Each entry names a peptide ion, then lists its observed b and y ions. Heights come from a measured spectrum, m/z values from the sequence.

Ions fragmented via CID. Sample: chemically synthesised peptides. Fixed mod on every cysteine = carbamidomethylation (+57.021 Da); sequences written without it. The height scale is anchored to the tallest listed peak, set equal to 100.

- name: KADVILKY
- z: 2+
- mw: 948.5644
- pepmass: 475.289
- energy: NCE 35
Mass|Relative intensity|ion
640.403|100|b6
768.498|40|b7
821.477|29|y7
310.176|26|y2
182.081|25|y1
527.319|24|b5
750.440|18|y6
423.260|11|y3
635.413|11|y5
315.166|9|b3
536.344|8|y4
414.235|7|b4
384.753|5|b7(2+)
200.139|4|b2
375.723|4|y6(2+)

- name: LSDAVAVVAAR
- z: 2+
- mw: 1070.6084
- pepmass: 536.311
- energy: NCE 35
Mass|Relative intensity|ion
586.367|100|y6
486.256|51|b5
416.262|39|y4
515.330|37|y5
685.436|33|y7
317.193|25|y3
656.361|24|b7
871.500|19|y9
557.293|17|b6
387.187|16|b4
755.430|16|b8
826.467|16|b9
246.156|15|y2
756.473|14|y8
316.150|6|b3
201.123|5|b2
958.532|5|y10
479.769|4|y10(2+)
175.119|3|y1
897.504|3|b10
436.253|2|y9(2+)
343.221|1|y7(2+)

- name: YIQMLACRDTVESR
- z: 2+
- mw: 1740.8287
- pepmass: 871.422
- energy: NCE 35
Mass|Relative intensity|ion
862.438|100|y7
1151.534|95|b9
591.310|66|y5
1480.692|54|b12
262.151|17|y2
706.337|16|y6
405.213|15|b3
733.348|10|y12(2+)
391.194|9|y3
1036.507|9|b8
1252.581|9|b10
1567.724|8|b13
511.738|7|y8(2+)
626.794|7|b10(2+)
789.890|7|y13(2+)
1351.650|7|b11
649.338|6|b5
277.155|5|b2
490.262|5|y4
536.254|5|b4
547.256|5|y9(2+)
669.319|5|y11(2+)
784.366|5|b13(2+)
431.723|4|y7(2+)
603.798|4|y10(2+)
720.375|4|b6
880.406|3|b7
1022.468|3|y8
1206.590|3|y10
740.850|2|b12(2+)
518.757|1|b8(2+)
1093.505|1|y9